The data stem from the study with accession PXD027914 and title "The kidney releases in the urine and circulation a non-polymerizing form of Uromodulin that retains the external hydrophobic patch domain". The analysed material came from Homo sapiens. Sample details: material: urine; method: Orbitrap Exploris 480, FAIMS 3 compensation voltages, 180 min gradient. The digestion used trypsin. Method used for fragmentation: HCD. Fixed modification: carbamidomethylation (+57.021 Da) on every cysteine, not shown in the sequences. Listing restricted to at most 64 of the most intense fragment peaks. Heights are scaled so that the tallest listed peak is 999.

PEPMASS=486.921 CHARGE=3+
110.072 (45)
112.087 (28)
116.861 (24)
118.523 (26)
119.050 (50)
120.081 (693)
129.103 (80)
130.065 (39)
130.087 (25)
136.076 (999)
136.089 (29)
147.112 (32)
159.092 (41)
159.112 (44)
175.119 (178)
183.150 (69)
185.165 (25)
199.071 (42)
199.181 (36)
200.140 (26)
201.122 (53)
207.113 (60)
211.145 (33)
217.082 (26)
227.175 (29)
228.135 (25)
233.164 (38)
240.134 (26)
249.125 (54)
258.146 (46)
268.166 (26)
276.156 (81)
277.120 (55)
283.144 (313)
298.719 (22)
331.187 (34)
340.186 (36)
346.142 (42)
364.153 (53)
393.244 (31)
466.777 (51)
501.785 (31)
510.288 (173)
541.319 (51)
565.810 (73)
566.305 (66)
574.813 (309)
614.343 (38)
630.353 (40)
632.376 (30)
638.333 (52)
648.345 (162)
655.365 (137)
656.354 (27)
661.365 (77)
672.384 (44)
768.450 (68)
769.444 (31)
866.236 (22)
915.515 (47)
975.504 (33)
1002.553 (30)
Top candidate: YFESFINNLRR - confident
Modifications: none | Molecular formula: C67H99N19O18 | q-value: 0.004 | Species: Homo sapiens | Residues whose order the peaks leave open: N7-R10
Peak annotations: 112.087 is immonium R-NH3 | 120.081 is immonium F | 136.076 is immonium Y | 175.119 is y1 | 199.071 is int(ES-H2O) | 200.140 is int(IN-CO) | 217.082 is int(ES) | 228.135 is int(IN) | 249.125 is int(FE-CO) | 277.120 is int(FE) | 283.144 is a2 | 393.244 is y6++ | 466.777 is y7++ | 501.785 is y8-NH3++ | 510.288 is y8++ | 541.319 is y4-NH3 | 565.810 is y9-H2O++ | 566.305 is y9-NH3++ | 574.813 is y9++ | 648.345 is y10++ | 655.365 is y5-NH3 | 672.384 is y5 | 768.450 is y6-NH3 | 915.515 is y7-NH3 | 1002.553 is y8-NH3